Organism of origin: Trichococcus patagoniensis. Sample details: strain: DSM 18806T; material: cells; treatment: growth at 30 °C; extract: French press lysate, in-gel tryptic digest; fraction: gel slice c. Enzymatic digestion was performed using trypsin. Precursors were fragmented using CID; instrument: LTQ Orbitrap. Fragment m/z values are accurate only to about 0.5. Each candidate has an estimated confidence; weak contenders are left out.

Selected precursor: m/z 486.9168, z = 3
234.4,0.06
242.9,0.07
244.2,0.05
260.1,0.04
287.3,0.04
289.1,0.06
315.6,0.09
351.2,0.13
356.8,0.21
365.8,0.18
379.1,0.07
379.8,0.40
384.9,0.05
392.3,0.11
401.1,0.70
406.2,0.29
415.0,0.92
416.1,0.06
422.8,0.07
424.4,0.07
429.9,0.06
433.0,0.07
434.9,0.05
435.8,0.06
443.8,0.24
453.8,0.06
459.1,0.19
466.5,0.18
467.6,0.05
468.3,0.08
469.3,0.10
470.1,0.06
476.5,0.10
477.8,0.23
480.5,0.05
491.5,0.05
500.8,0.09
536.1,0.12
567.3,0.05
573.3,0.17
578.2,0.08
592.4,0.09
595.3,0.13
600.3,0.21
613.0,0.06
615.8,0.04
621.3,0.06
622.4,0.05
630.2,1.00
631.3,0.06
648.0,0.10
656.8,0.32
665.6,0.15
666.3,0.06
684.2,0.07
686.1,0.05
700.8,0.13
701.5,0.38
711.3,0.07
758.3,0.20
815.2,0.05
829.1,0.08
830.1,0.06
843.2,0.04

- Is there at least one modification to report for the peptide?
  No, none to report.

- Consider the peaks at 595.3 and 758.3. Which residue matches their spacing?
  A residue mass of 163.1, that of tyrosine (Y), matches the observed gap of 163.0.

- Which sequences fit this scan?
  {"KHAEEYAGNAQLK": 0.99}

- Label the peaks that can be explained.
  y2	260.1
y4	459.1
y5	573.3
y6	630.2
y6^2	315.6
y7	701.5
y7^2	351.2
y12^2	665.6
b5	595.3
b6	758.3
b6^2	379.8
b7^2	415.0
b8^2	443.8
b9^2	500.8
b10^2	536.1
b11^2	600.3
b12^2	656.8
b5-17	578.2
b7-18^2	406.2
b12-18^2	648.0
y6+i	631.3

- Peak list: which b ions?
  b5, b6, b7, b8, b9, b10, b11 and b12.